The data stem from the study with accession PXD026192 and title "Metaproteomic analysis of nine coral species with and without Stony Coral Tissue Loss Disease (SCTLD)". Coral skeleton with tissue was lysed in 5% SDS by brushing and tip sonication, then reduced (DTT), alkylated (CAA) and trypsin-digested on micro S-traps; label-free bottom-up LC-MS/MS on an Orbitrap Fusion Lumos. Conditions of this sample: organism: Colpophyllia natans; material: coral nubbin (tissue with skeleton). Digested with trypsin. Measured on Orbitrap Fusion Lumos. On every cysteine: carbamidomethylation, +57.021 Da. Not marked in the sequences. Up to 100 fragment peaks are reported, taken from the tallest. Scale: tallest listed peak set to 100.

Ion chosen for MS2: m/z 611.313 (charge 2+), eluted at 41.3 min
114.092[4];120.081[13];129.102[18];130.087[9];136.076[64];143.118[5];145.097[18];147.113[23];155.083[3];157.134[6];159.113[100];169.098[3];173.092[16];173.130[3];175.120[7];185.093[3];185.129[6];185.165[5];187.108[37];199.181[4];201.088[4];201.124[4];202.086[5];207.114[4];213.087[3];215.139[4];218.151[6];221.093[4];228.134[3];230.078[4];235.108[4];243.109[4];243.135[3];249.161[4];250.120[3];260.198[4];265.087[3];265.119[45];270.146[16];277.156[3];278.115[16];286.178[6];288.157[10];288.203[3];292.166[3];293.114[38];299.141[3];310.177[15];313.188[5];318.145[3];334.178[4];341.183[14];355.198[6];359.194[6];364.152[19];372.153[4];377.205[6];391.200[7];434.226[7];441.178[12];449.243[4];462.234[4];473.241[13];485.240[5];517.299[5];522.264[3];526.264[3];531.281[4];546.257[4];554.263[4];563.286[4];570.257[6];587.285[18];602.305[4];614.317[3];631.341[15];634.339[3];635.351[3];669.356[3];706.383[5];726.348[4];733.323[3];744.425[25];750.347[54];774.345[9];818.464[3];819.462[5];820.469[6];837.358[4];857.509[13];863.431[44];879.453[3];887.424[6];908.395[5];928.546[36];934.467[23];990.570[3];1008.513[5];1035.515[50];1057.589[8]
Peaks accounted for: 147.11 -> y1, 310.18 -> y2, 473.24 -> y3, 587.29 -> y4, 750.35 -> y5, 863.43 -> y6, 934.47 -> y7, 1035.52 -> y8, 187.11 -> b2, 288.16 -> b3, 359.19 -> b4, 129.10 -> y1-H2O, 130.09 -> y1-NH3, 292.17 -> y2-H2O, 570.26 -> y4-NH3, 733.32 -> y5-NH3, 169.10 -> b2-H2O, 270.15 -> b3-H2O, 341.18 -> b4-H2O, 159.11 -> a2, 602.31 -> prec-H2O^2, 145.10 -> TA-CO internal, 155.08 -> TA-H2O internal, 157.13 -> AI-CO internal, 173.09 -> TA internal, 173.13 -> VT-CO internal, 185.13 -> AI internal, 201.12 -> VT internal, 249.16 -> IY-CO internal, 250.12 -> YN-CO internal, 277.16 -> IY internal, 278.12 -> YN internal, 286.18 -> TAI internal, 391.20 -> IYN internal, 441.18 -> YNY internal, 449.24 -> TAIY internal, 462.23 -> AIYN internal, 554.26 -> IYNY internal, 136.08 -> Y immonium
What it could be:
1. SVTAIYNYYK	very high
Molecular formula: C58H84N12O17 | Theoretical neutral mass: 1220.6077 Da | Explained intensity: 60% | Neutral mass: 1220.611 Da | Order taken from the database: S1-V2